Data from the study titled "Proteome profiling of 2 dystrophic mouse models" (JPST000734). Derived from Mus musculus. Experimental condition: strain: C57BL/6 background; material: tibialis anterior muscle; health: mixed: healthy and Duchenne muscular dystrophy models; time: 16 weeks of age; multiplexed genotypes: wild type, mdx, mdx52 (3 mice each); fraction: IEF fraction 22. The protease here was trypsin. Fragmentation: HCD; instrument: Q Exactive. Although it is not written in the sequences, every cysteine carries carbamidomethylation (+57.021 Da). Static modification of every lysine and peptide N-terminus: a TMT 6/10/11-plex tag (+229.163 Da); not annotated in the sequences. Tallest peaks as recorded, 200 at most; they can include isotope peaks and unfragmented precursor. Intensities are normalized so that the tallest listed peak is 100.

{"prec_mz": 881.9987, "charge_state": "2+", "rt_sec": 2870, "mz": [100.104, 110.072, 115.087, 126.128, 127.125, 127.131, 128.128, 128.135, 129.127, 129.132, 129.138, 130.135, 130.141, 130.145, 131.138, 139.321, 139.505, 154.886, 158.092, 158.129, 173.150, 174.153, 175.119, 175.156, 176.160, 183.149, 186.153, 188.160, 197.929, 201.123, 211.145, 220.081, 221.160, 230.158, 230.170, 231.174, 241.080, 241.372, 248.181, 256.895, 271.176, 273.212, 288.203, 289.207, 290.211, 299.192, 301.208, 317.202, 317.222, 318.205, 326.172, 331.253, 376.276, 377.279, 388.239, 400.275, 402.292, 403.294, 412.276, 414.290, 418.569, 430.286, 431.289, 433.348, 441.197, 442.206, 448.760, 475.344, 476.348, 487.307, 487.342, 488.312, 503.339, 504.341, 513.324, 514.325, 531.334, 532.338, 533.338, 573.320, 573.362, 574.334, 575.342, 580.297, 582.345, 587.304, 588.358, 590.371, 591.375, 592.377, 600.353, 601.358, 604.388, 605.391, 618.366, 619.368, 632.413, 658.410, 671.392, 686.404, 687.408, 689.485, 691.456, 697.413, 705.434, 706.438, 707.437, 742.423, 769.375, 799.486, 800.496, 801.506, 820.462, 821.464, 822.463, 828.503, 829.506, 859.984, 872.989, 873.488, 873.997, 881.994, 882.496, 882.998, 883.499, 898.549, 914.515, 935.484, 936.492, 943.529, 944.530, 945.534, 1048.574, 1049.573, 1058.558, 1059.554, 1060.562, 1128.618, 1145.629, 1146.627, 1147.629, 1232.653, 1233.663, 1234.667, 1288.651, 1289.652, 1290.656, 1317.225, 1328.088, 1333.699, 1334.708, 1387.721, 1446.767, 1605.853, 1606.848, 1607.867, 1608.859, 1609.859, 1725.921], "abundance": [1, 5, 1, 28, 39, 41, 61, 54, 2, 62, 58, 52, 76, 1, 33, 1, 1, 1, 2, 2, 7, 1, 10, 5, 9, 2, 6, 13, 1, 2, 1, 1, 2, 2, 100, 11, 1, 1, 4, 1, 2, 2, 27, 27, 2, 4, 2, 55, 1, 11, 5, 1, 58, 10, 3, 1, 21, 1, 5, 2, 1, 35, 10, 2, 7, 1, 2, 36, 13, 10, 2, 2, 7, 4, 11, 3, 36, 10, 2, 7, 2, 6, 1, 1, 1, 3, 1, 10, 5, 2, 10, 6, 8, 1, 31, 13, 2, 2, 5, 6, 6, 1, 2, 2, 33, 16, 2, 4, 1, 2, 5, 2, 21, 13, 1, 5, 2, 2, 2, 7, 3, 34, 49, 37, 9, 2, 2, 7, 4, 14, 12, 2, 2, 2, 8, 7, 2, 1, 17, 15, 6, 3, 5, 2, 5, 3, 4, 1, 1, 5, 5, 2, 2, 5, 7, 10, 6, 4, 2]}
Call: SLTSPLDDTEVK, confident
Modified residues: only the fixed ones; Formula: C71[13C]8H133N15[15N]2O27; Theoretical neutral mass: 1761.9766 Da; Matched intensity: 83%; Bonds covered: 11 of 11; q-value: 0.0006; Organism: Mus musculus; Precursor neutral mass: 1761.983 Da
Matched peaks:
230.170 intact tag
130.141 tag reporter
129.132 tag reporter
128.128 tag reporter
129.138 tag reporter
376.276 y1
317.202 b1
128.135 tag reporter
130.135 tag reporter
882.496 precursor^2 isotope
127.131 tag reporter
127.125 tag reporter
882.998 precursor^2 2nd isotope
475.344 y2
531.334 b3
430.286 b2
881.994 precursor^2
131.138 tag reporter
705.434 y4
618.366 b4
126.128 tag reporter
820.462 y5
402.292 a2
1145.629 y8
706.438 y4 isotope
1146.627 y8 isotope
943.529 b7
619.368 b4 isotope
821.464 y5 isotope
476.348 y2 isotope
944.530 b7 isotope
231.174 intact tag isotope
513.324 b3-H2O
318.205 b1 isotope
532.338 b3 isotope
600.353 b4-H2O
377.279 y1 isotope
431.289 b2 isotope
590.371 a4
883.499 precursor^2 3rd isotope
1058.558 b8
604.388 y3
441.197 PLDD internal
935.484 y6
503.339 a3
573.320 y8^2
1059.554 b8 isotope
873.488 precursor-NH3^2
1147.629 y8 2nd isotope
601.358 b4-H2O isotope
591.375 a4 isotope
1334.708 y10 isotope
1288.651 b10
412.276 b2-H2O
828.503 b6
326.172 PLD internal
1333.699 y10
936.492 y6 isotope
504.341 a3 isotope
873.997 precursor-NH3^2 isotope
1289.652 b10 isotope
1232.653 y9
514.325 b3-H2O isotope
707.437 y4 2nd isotope
1060.562 b8 2nd isotope
872.989 precursor-H2O^2
129.127 tag reporter
1387.721 b11
697.413 b5-H2O
945.534 b7 2nd isotope
592.377 a4 2nd isotope
183.149 PL-CO internal
1049.573 y7 isotope
533.338 b3 2nd isotope
829.506 b6 isotope
1048.574 y7
822.463 y5 2nd isotope
605.391 y3 isotope
403.294 a2 isotope
211.145 PL internal
130.145 tag reporter